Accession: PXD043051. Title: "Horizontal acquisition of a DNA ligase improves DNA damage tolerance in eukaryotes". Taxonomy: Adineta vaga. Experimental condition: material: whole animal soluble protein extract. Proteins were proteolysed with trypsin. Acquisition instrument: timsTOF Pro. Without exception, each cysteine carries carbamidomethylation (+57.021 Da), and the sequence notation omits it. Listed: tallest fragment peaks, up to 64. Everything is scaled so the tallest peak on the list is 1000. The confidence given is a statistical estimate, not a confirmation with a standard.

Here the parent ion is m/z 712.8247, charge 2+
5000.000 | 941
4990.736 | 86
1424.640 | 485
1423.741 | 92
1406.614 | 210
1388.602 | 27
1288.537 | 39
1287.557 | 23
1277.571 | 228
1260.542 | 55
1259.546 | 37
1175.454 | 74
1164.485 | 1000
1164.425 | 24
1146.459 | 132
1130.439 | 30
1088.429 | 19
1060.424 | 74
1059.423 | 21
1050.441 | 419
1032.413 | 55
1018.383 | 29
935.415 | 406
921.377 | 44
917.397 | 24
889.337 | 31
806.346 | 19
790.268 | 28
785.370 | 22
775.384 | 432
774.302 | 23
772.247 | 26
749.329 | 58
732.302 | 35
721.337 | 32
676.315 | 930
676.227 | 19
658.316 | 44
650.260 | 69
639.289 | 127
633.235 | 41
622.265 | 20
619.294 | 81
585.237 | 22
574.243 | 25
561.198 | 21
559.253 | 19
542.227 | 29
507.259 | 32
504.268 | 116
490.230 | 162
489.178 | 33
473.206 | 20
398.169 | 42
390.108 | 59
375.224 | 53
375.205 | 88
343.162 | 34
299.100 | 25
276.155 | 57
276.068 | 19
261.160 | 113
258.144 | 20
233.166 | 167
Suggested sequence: FLNDCVGDEVEK, probability 99%
Chemical formula: C60H93N15O23S
Calculated monoisotopic mass: 1423.6289 Da
Precursor mass error: +4.1 ppm
Cleavages seen: 10 of 11
Precursor neutral mass: 1423.635 Da
Order not fixed by the main ion series: E11-K12
Assignments:
5000.000 | 941 "?"
4990.736 | 86 "?"
1424.640 | 485 "parent"
1423.741 | 92 "?"
1406.614 | 210 "?"
1388.602 | 27 "?"
1288.537 | 39 "?"
1287.557 | 23 "?"
1277.571 | 228 "y11"
1260.542 | 55 "?"
1259.546 | 37 "?"
1175.454 | 74 "?"
1164.485 | 1000 "y10"
1164.425 | 24 "?"
1146.459 | 132 "?"
1130.439 | 30 "?"
1088.429 | 19 "?"
1060.424 | 74 "?"
1059.423 | 21 "?"
1050.441 | 419 "y9"
1032.413 | 55 "b9-H2O"
1018.383 | 29 "?"
935.415 | 406 "y8"
921.377 | 44 "b8"
917.397 | 24 "y8-H2O"
889.337 | 31 "?"
806.346 | 19 "b7"
790.268 | 28 "?"
785.370 | 22 "?"
775.384 | 432 "y7"
774.302 | 23 "?"
772.247 | 26 "?"
749.329 | 58 "b6"
732.302 | 35 "b6-NH3"
721.337 | 32 "a6"
676.315 | 930 "y6"
676.227 | 19 "?"
658.316 | 44 "?"
650.260 | 69 "b5"
639.289 | 127 "y11++"
633.235 | 41 "b5-NH3"
622.265 | 20 "a5"
619.294 | 81 "y5"
585.237 | 22 "?"
574.243 | 25 "?"
561.198 | 21 "?"
559.253 | 19 "?"
542.227 | 29 "?"
507.259 | 32 "?"
504.268 | 116 "y4"
490.230 | 162 "b4"
489.178 | 33 "int. NDCV"
473.206 | 20 "b4-NH3"
398.169 | 42 "?"
390.108 | 59 "int. NDC"
375.224 | 53 "y3"
375.205 | 88 "b3"
343.162 | 34 "int. LND"
299.100 | 25 "?"
276.155 | 57 "y2"
276.068 | 19 "int. DC"
261.160 | 113 "b2"
258.144 | 20 "y2-H2O"
233.166 | 167 "a2"